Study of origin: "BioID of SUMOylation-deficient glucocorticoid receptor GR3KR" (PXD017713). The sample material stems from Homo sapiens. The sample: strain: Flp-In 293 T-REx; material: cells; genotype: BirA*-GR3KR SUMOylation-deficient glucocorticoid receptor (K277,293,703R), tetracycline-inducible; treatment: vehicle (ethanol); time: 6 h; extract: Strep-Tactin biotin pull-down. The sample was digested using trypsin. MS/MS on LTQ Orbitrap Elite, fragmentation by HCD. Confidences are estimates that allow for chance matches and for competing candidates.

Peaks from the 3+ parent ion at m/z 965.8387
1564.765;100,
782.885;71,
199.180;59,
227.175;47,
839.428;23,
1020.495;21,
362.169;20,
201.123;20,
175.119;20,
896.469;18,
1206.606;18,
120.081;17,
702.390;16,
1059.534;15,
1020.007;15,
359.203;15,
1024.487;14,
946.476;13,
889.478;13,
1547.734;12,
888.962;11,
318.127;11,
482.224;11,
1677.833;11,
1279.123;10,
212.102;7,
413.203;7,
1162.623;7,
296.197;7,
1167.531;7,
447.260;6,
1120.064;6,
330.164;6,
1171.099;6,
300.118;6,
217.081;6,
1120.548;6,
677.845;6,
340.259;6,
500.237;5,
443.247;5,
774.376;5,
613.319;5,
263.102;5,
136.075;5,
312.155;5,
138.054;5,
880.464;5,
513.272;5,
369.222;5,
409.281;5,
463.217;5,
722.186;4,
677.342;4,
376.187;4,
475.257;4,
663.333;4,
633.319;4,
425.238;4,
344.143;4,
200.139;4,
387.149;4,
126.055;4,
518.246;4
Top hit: LILSETSIFDVLPNFFYH[Carbamidomethyl]SNQVVR
Match confidence: 0.90
Other contenders: none found
PTMs: carbamidomethylation on H18; Monoisotopic mass: 2894.4967 Da; Taxon: Homo sapiens; Observed mass: 2894.494 Da; Order not shown by the fragments: S4-T6, S7-I8, P13-N14, S19-V23
Matched peaks: 120.081 (Imm-F), 136.075 (Imm-Y), 175.119 (y1), 199.180 (a2), 201.123 (int LS), 212.102 (int PN), 217.081 (int SE), 227.175 (b2), 263.102 (int FD), 300.118 (int SET-18), 312.155 (int LSE-18), 318.127 (int SET), 330.164 (int LSE), 340.259 (b3), 362.169 (int FDV), 376.187 (int IFD), 409.281 (b4-18), 425.238 (int DVLP), 443.247 (int ILSE), 463.217 (int SIFD), 475.257 (int IFDV), 677.342 (y10(2+)), 677.845 (y10(2+) isotope), 702.390 (y6), 774.376 (y12-17(2+)), 782.885 (y12(2+)), 839.428 (y13(2+)), 888.962 (y14(2+)), 896.469 (y7), 946.476 (y15(2+)), 1020.007 (y16(2+)), 1059.534 (y8), 1120.064 (y18(2+)), 1206.606 (y9), 1547.734 (y12-17), 1564.765 (y12), 1677.833 (y13)